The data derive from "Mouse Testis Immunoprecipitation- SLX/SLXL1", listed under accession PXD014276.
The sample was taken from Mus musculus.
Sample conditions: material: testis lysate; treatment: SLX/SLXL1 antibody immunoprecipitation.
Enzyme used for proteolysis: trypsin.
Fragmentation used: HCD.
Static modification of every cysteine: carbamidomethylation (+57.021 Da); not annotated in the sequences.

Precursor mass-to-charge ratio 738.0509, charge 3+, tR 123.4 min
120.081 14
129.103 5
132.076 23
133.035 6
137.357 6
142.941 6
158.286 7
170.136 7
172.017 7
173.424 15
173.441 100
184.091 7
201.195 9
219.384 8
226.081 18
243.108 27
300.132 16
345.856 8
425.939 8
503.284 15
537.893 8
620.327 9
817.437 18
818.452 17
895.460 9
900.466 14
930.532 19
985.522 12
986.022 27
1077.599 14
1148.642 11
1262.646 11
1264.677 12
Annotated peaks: imm(F) = 120.081 | y1-H2O = 129.103 | b2-NH3 = 226.081 | b2 = 243.108 | b3 = 300.132 | y4 = 503.284 | y7 = 817.437 | y16++ = 900.466 | y8 = 930.532 | y18++ = 985.522 | y18++ 13C = 986.022 | y9 = 1077.599 | y10 = 1148.642
Ranked matches:
* NQGILDTAHNAFLSQVNELK | fairly high, 90%
PTMs: none; Monoisotopic mass: 2211.1284 Da; Precursor mass error: +1.1 ppm; Bonds covered: 8 of 19; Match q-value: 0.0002; Observed mass: 2211.131 Da